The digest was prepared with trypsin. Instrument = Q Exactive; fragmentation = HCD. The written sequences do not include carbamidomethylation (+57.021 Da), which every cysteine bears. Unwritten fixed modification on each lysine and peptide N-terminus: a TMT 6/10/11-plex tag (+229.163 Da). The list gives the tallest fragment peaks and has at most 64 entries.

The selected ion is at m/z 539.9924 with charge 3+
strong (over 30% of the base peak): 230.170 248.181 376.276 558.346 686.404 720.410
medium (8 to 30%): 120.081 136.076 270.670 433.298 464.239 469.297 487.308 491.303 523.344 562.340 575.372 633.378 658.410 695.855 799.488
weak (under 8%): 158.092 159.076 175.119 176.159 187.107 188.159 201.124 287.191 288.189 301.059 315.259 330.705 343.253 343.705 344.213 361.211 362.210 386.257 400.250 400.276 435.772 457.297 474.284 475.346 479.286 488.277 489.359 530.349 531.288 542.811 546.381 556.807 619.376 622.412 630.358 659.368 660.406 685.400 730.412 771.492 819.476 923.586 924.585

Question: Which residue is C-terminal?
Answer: Lysine (K).

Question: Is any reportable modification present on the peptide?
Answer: The answer is no.

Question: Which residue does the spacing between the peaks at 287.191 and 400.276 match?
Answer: The distance between the peaks is 113.085, which fits the residue mass of leucine or isoleucine (L/I), 113.084.

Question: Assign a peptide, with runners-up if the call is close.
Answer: GISAQIVSAADK 99%

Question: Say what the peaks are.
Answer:
376.276	y1
491.303	y2
562.340	y3
633.378	y4
720.410	y5
819.476	y6
287.191	b1
400.276	b2
487.308	b3
558.346	b4
686.404	b5
799.488	b6
469.297	b3-18
530.349	a4
658.410	a5
771.492	a6
159.076	internal SA
187.107	internal VS
201.124	internal IS
230.170	tag ion

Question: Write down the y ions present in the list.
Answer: y1, y2, y3, y4, y5 and y6.

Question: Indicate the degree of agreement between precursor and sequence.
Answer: Error +3.1 ppm vs. calculated m/z 539.9907.

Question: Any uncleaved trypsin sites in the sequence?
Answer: No, none.